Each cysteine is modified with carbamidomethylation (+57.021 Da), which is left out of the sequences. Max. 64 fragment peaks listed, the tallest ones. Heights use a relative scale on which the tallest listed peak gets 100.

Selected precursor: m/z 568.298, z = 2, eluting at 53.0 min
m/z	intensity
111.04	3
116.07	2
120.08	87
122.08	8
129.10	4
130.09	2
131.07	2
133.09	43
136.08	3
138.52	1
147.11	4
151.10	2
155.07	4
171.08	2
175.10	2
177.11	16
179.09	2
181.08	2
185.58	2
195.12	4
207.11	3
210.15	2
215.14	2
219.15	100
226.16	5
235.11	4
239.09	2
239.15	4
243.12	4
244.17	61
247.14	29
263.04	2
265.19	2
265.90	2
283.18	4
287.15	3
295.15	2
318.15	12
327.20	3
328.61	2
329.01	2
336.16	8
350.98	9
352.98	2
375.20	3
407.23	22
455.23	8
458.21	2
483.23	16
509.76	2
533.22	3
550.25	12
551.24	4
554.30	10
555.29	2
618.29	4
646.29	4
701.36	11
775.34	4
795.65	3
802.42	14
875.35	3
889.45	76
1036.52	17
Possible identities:
* VFSTFFYPK [0.99]
Chemical formula: C59H78N10O13
Calculated monoisotopic mass: 1134.5750 Da
Intensity explained: 72%
Cleavages seen: 8 of 8
From protein: Sentrin-specific protease 2 (SENP2, Q9HC62)
Organism: Homo sapiens
Measured neutral mass: 1134.581 Da
Ions assigned: y_1 +K = 147.11, y_2 +P = 244.17, y_3 +Y = 407.23, y_4 +F = 554.30, y_5 +F = 701.36, y_6 +T = 802.42, y_7 +S = 889.45, y_8 +F = 1036.52, b_2 +VF = 247.14, y_1-18 = 129.10, y_1-17 = 130.09, y_2-18 = 226.16, y_8-18(2+) = 509.76, a_2 = 219.15, FS-28 internal = 207.11, FS internal = 235.11, FF internal = 295.15, FST-18 internal = 318.15, FST internal = 336.16, FFY internal = 458.21, FSTF internal = 483.23, F immonium = 120.08, Y immonium = 136.08

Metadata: Species: Homo sapiens. Precursors were fragmented using HCD.